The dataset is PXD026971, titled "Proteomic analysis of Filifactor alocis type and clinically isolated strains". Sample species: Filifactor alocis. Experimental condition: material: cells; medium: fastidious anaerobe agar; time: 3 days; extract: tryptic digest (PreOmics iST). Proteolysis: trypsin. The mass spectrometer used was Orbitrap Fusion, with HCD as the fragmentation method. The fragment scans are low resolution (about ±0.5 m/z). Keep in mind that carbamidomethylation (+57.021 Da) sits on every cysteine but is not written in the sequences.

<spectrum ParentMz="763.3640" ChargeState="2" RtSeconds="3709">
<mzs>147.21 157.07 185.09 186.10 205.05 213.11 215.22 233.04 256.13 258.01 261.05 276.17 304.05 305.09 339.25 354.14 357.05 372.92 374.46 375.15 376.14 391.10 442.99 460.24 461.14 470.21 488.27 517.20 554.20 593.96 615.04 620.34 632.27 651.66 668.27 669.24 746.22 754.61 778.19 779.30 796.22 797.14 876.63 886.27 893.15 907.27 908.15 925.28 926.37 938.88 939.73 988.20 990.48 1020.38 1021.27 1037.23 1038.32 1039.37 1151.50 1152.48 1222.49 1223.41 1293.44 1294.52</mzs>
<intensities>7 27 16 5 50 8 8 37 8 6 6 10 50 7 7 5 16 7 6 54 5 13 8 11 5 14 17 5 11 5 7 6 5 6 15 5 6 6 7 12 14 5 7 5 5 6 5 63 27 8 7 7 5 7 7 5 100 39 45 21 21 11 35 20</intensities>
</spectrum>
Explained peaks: 276.17 (y2+), 391.10 (y3+), 554.20 (y4+), 668.27 (y5+), 796.22 (y6+), 925.28 (y7+), 1038.32 (y8+), 1151.50 (y9+), 1222.49 (y10+), 1293.44 (y11+), 233.04 (b2+), 304.05 (b3+), 375.15 (b4+), 488.27 (b5+), 258.01 (y2-H2O+), 778.19 (y6-H2O+), 779.30 (y6-NH3+), 907.27 (y7-H2O+), 1020.38 (y8-H2O+), 357.05 (b4-H2O+), 470.21 (b5-H2O+), 205.05 (a2+), 460.24 (a5+), 376.14 (b4+ iso1), 669.24 (y5+ iso1), 797.14 (y6+ iso1), 908.15 (y7-H2O+ iso1), 926.37 (y7+ iso1), 1039.37 (y8+ iso1), 1152.48 (y9+ iso1), 1223.41 (y10+ iso1), 1294.52 (y11+ iso1)
Best hit: TMAAIIEQNYDEK - 99%
Mods: none
Calculated mass: 1524.7130 Da
Error: +0.3 ppm
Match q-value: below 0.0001
Precursor neutral mass: 1524.713 Da
Order not fixed by the main ion series: T1-M2, E12-K13